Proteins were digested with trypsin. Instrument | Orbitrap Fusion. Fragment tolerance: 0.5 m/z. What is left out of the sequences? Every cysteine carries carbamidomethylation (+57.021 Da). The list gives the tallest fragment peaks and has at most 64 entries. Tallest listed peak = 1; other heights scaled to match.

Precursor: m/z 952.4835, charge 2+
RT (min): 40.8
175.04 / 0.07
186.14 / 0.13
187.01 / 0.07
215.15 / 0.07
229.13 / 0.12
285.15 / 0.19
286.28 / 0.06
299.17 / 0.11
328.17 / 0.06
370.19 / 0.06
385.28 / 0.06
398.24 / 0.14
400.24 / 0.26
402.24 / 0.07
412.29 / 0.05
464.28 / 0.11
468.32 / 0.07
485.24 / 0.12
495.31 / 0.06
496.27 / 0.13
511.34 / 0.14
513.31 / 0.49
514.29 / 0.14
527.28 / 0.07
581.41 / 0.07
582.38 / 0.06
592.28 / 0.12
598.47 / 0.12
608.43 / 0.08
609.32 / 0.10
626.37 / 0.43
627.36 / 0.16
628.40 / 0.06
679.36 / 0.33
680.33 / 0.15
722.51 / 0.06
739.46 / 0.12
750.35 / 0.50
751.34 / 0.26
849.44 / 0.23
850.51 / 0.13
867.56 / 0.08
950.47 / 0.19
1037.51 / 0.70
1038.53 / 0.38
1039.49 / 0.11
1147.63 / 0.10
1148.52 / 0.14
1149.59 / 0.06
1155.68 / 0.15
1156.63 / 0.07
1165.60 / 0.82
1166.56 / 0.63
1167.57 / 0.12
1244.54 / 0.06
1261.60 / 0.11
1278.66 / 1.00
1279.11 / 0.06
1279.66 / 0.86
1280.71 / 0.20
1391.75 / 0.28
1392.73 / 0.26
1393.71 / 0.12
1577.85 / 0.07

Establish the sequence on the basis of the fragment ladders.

The 2+ precursor at m/z 952.4835 corresponds to a neutral mass of 1902.952 Da.

Take water plus a proton (19.018) as the start and read the y series from the C-terminus:
y1 175.04: +156.02 = R
y3 464.28: +289.24 = a gap that may be C(+57.02) + E (this step gives no order)
y4 592.28: +128.00 = K/Q
y5 679.36: +87.08 = S
y6 750.35: +70.99 = A
y7 849.44: +99.09 = V
y8 950.47: +101.03 = T
y9 1037.51: +87.04 = S
y10 1165.60: +128.09 = K/Q
y11 1278.66: +113.06 = L/I
y12 1391.75: +113.09 = L/I
From the final y ion to the whole peptide (MH+): 512.21 = a stretch that the mass alone does not identify

The b series is read from the N-terminus and starts from a proton (1.007):
b2 229.13: +228.12 = a gap that may be D + L/I, or E + V, or M + P, or N + N (this step gives no order)
b3 328.17: +99.04 = V
b4 385.28: +57.11 = G
b5 513.31: +128.03 = K/Q
b6 626.37: +113.06 = L/I
b7 739.46: +113.09 = L/I
b8 867.56: +128.10 = K/Q

Sequence with mass gaps: [228.12]VG(K/Q)LL(K/Q)STVAS(K/Q)[289.24]R. L stands for leucine or isoleucine, which have the same mass.

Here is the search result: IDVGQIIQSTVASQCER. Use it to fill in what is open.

Gap 228.12 -> ID (228.111)
Gap 289.24 -> C[Carbamidomethyl]E (289.073)
Its calculated mass is 1902.947 Da, and the precursor gives 1902.952.

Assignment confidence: 99%
Peaks accounted for: y1 = 175.04, y3 = 464.28, y4 = 592.28, y5 = 679.36, y6 = 750.35, y7 = 849.44, y8 = 950.47, y9 = 1037.51, y10 = 1165.60, y11 = 1278.66, y12 = 1391.75, b2 = 229.13, b3 = 328.17, b4 = 385.28, b5 = 513.31, b6 = 626.37, b7 = 739.46, b8 = 867.56, y10-H2O = 1147.63, y10-NH3 = 1148.52, y11-NH3 = 1261.60, b5-H2O = 495.31, b5-NH3 = 496.27, b6-H2O = 608.43, b6-NH3 = 609.32, b7-NH3 = 722.51, a5 = 485.24, a6 = 598.47, b5 isotope = 514.29, b6 isotope = 627.36, y5 isotope = 680.33, y6 isotope = 751.34, y9 isotope = 1038.53, y10-NH3 isotope = 1149.59, y10 isotope = 1166.56, y12 isotope = 1392.73